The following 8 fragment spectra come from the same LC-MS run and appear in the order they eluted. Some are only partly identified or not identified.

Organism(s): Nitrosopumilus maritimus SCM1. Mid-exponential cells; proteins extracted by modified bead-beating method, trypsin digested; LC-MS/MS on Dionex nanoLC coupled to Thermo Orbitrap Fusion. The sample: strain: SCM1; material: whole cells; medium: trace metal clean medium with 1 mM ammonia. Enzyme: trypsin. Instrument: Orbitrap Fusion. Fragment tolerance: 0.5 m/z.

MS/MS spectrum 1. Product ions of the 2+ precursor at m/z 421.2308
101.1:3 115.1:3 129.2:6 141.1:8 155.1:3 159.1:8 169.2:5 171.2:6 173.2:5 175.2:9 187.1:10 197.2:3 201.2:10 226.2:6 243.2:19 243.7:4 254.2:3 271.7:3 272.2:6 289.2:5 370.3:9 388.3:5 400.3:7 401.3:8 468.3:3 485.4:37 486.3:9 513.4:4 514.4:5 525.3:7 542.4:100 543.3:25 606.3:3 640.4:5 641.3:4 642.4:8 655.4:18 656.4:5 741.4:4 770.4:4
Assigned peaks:
* 159.1 = a2
* 169.2 = b2-H2O
* 175.2 = y1
* 187.1 = b2
* 243.2 = y4^2+
* 271.7 = y5^2+
* 289.2 = y2
* 370.3 = y3-H2O
* 388.3 = y3
* 468.3 = y4-NH3
* 485.4 = y4
* 486.3 = y4 iso1
* 542.4 = y5
* 543.3 = y5 iso1
* 655.4 = y6
* 656.4 = y6 iso1
* 770.4 = y7
Proposed sequence: ADIGPVNR, 0.99
Precursor error: +2.0 ppm; Intensity explained: 70%; Order taken from the database: none

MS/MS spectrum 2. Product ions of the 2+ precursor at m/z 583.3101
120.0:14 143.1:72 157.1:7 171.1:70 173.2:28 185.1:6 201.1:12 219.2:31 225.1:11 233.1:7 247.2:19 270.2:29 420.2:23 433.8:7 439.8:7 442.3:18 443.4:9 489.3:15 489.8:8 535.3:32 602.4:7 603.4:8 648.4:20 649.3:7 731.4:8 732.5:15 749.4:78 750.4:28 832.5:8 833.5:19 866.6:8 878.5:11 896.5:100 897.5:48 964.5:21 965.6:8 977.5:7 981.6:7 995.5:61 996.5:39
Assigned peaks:
* 120.0 = immonium F
* 143.1 = a2
* 171.1 = b2
* 270.2 = b3
* 420.2 = y4
* 439.8 = y8-H2O^2+
* 489.3 = y9-H2O^2+
* 535.3 = y5
* 648.4 = y6
* 649.3 = y6 iso1
* 731.4 = y7-H2O
* 732.5 = y7-NH3
* 749.4 = y7
* 750.4 = y7 iso1
* 878.5 = y8-H2O
* 896.5 = y8
* 897.5 = y8 iso1
* 977.5 = y9-H2O
* 995.5 = y9
* 996.5 = y9 iso1
Proposed sequence: AVVFTIDGTDK, 0.99
Precursor error: +2.6 ppm; Intensity explained: 73%; Order taken from the database: A1-V2, G8-K11

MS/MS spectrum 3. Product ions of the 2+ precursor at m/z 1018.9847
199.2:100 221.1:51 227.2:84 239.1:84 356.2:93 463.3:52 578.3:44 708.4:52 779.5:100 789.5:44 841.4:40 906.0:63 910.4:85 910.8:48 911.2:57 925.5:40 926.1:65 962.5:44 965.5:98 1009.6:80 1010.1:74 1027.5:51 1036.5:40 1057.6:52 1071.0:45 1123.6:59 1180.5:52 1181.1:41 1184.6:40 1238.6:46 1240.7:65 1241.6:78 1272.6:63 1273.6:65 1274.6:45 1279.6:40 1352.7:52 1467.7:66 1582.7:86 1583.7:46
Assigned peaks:
* 199.2 = a2
* 227.2 = b2
* 356.2 = b3
* 708.4 = y6
* 779.5 = y7
* 841.4 = y15^2+
* 906.0 = y16^2+
* 962.5 = y17^2+
* 965.5 = y8
* 1010.1 = precursor-H2O^2+
* 1036.5 = y9
* 1123.6 = y10
* 1238.6 = y11
* 1352.7 = y12
* 1467.7 = y13
* 1582.7 = y14
* 1583.7 = y14 iso1
Proposed sequence: IIEVDDNDSAWAGNDFKK, 0.99
Precursor error: +3.0 ppm; Intensity explained: 47%; Order taken from the database: G13-K18

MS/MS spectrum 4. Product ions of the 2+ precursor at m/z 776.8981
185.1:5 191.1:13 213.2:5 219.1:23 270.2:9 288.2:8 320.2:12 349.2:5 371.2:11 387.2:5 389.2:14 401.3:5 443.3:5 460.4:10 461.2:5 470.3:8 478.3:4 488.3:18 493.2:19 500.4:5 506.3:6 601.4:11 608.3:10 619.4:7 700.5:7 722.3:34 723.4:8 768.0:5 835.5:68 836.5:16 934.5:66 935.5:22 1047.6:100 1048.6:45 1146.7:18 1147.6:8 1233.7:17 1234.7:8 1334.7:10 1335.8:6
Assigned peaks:
* 191.1 = a2
* 219.1 = b2
* 320.2 = b3
* 349.2 = y3
* 389.2 = b4-H2O
* 478.3 = a5
* 488.3 = b5-H2O
* 493.2 = y5
* 506.3 = b5
* 601.4 = b6-H2O
* 608.3 = y6
* 619.4 = b6
* 700.5 = b7-H2O
* 722.3 = y7
* 723.4 = y7 iso1
* 768.0 = precursor-H2O^2+
* 835.5 = y8
* 836.5 = y8 iso1
* 934.5 = y9
* 935.5 = y9 iso1
* 1047.6 = y10
* 1048.6 = y10 iso1
* 1146.7 = y11
* 1147.6 = y11 iso1
* 1233.7 = y12
* 1234.7 = y12 iso1
* 1334.7 = y13
* 1335.8 = y13 iso1
Proposed sequence: FATSVLVINDGSSDK, 0.99
Precursor error: +2.3 ppm; Intensity explained: 88%; Order taken from the database: F1-A2, G11-S12, S13-K15

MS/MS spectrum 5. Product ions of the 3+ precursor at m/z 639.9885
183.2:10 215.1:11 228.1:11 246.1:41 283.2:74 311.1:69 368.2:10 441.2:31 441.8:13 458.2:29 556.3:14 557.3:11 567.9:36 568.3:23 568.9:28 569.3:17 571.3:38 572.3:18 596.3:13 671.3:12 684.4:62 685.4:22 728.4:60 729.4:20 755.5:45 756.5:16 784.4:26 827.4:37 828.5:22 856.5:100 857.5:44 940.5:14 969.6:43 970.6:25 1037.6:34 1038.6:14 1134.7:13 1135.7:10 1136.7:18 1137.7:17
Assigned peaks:
* 228.1 = b2
* 441.2 = b9^2+
* 556.3 = y4
* 567.9 = y10^2+
* 596.3 = b12^2+
* 671.3 = y5
* 728.4 = y6
* 729.4 = y6 iso1
* 755.5 = b15^2+
* 784.4 = b8
* 827.4 = y7
* 828.5 = y7 iso1
* 940.5 = y8
* 1037.6 = y9
* 1038.6 = y9 iso1
* 1134.7 = y10
* 1135.7 = y10 iso1
Proposed sequence: VQGQGAQDPPLVGDFFSR, 0.90
Precursor error: +2.9 ppm; Intensity explained: 36%; Order taken from the database: V1-Q2, G3-D8, F16-R18

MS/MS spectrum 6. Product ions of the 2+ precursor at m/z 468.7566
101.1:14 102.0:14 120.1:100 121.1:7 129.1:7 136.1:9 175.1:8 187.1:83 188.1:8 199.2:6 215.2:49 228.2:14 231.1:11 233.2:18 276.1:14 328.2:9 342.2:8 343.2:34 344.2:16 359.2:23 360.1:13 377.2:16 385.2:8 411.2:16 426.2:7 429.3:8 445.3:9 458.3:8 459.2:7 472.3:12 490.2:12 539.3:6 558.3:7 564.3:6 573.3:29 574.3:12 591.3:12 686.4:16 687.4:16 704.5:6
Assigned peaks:
* 102.0 = y1-H2O
* 187.1 = a2
* 215.2 = b2
* 233.2 = y2
* 328.2 = y3-H2O
* 343.2 = b3
* 490.2 = b4
* 573.3 = b5-H2O
* 574.3 = b5-H2O iso1
* 591.3 = b5
* 686.4 = b6-H2O
* 687.4 = b6-NH3
Proposed sequence: DVQFTLLT, 0.99
Precursor error: +2.4 ppm; Intensity explained: 45%; Order taken from the database: D1-V2, L7-T8

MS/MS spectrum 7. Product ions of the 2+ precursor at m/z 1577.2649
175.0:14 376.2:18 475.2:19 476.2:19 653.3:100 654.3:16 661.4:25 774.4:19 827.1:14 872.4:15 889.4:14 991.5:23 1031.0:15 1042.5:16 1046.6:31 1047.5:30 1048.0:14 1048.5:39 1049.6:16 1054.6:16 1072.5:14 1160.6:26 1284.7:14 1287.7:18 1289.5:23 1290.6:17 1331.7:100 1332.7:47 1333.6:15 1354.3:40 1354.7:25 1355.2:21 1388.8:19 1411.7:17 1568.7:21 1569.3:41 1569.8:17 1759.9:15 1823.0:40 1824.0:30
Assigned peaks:
* 376.2 = y3-NH3
* 653.3 = y5
* 654.3 = y5 iso1
* 991.5 = y8
* 1042.5 = b9
* 1331.7 = y11
* 1332.7 = y11 iso1
* 1354.3 = y23^2+
* 1411.7 = y24^2+
* 1823.0 = b16
* 1824.0 = b16 iso1
Proposed sequence: TDDDPNRLDNNLINVIPENPLQPYDMK, 0.60 / something else, 0.40

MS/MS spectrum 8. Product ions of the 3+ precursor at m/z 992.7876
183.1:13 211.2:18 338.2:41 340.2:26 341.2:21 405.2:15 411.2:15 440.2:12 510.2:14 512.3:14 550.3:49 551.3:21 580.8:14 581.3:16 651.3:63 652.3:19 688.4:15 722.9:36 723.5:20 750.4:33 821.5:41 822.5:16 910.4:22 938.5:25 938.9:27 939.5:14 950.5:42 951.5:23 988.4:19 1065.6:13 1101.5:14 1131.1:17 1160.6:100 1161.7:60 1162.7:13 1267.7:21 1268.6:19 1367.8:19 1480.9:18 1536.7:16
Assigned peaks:
* 338.2 = y2
* 411.2 = y7^2+
* 550.3 = y4
* 551.3 = y4 iso1
* 580.8 = y10^2+
* 651.3 = y5
* 652.3 = y5 iso1
* 750.4 = y6
* 821.5 = y7
* 822.5 = y7 iso1
* 910.4 = y17^2+
* 938.9 = y18^2+
* 950.5 = y8
* 951.5 = y8 iso1
* 988.4 = b8
* 1101.5 = b9
* 1160.6 = y10
* 1161.7 = y10 iso1
* 1536.7 = y14
Proposed sequence: SDSQMYFELGPGQGDGFPLEAVTPDYR, 0.90
Precursor error: +4.2 ppm; Intensity explained: 63%; Order taken from the database: S1-E8, P11-Q13, G14-F17, P18-L19, P24-D25, Y26-R27